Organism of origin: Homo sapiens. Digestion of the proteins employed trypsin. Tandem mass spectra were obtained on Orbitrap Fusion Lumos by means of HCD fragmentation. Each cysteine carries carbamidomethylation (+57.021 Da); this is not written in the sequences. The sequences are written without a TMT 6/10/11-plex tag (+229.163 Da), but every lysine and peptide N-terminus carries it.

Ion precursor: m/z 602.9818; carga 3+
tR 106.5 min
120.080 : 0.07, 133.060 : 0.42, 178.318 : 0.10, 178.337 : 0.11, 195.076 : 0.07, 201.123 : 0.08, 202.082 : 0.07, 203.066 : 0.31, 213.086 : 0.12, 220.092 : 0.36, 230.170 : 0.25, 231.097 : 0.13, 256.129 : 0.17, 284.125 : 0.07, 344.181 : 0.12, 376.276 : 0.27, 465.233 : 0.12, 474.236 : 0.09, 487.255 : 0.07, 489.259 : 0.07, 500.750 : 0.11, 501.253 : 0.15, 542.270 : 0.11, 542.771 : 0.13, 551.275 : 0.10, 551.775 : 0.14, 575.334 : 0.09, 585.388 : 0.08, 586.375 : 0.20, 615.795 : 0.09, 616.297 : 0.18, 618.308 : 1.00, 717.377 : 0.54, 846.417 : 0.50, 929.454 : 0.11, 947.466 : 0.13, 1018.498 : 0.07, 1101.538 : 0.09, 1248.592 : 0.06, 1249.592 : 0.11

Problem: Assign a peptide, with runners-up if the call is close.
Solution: SWDVETATELLLSN
Match confidence: 0.99
Could also be: -

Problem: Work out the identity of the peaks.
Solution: y1 (133.060); y2 (220.092); b3 (618.308); b4 (717.377); b5 (846.417); b6 (947.466); b7 (1018.498); b9 (1248.592); y2-H2O (202.082); y2-NH3 (203.066); b6-H2O (929.454); b8-H2O (1101.538); LS internal (201.123); ET-H2O internal (213.086); ET internal (231.097); TEL internal (344.181); whole tag (230.170)

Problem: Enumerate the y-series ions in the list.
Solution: y1 and y2.

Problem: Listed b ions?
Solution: b3, b4, b5, b6, b7 and b9.

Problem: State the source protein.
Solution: Ubiquitin-conjugating enzyme E2 K (UBE2K, P61086), residues 187 to 200.

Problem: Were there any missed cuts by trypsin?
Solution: The peptide contains none.